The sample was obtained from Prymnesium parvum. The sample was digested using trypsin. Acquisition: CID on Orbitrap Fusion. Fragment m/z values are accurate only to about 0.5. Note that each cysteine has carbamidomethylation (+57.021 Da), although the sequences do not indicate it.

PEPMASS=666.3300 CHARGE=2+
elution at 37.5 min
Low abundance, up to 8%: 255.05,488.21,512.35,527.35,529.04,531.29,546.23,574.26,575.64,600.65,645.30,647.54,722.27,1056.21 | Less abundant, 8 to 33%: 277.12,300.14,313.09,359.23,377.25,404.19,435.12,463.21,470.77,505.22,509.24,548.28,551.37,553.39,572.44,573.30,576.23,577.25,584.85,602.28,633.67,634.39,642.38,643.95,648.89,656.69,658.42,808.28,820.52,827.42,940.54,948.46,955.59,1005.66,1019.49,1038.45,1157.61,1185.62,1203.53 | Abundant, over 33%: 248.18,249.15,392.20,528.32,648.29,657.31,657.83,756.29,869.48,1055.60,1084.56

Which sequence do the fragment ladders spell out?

The 2+ precursor at m/z 666.3300 corresponds to a neutral mass of 1330.645 Da.

y ions: C-terminus first, starting mass water plus a proton (19.018):
y2 248.18: +229.16 = perhaps D + N, or K/Q + T (order unknown)
y3 377.25: +129.07 = E
y4 505.22: +127.97 = K/Q
y5 642.38: +137.16 = H
y6 756.29: +113.91 = N
y7 869.48: +113.19 = L/I
y8 940.54: +71.06 = A
y9 1055.60: +115.06 = D
Final y -> MH+: 276.05 = perhaps E + F, or E + M(+15.99), or L/I + Y (order unknown)

b fragments, read from the N-terminus, starting with one proton (1.007):
b2 277.12: +276.11 = perhaps E + F, or E + M(+15.99), or L/I + Y (order unknown)
b3 392.20: +115.08 = D
b4 463.21: +71.01 = A
b5 576.23: +113.02 = L/I
b7 827.42: +251.19 = perhaps H + N (order unknown)
b8 955.59: +128.17 = K/Q
b9 1084.56: +128.97 = E
b10 1185.62: +101.06 = T
Between the last b ion and the whole peptide (MH+ - H2O): 128.02 = K/Q

Result: [276.11 Da]DALNH(K/Q)ET(K/Q), incomplete where a mass is shown. Mass does not tell L from I, so L stands for either.

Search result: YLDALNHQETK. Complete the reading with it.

The gap of 276.11 is YL, calculated 276.147.
Total: 1330.652 Da calculated, 1330.645 Da from the precursor.

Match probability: 99%
Ion assignments: 248.18 is y2, 277.12 is b2, 359.23 is y3-H2O, 377.25 is y3, 392.20 is b3, 463.21 is b4, 470.77 is y8^2+, 488.21 is y4-NH3, 505.22 is y4, 528.32 is y9^2+, 548.28 is a5, 576.23 is b5, 584.85 is y10^2+, 642.38 is y5, 657.31 is parent-H2O^2+, 756.29 is y6, 827.42 is b7, 869.48 is y7, 940.54 is y8, 955.59 is b8, 1055.60 is y9, 1084.56 is b9, 1157.61 is a10, 1185.62 is b10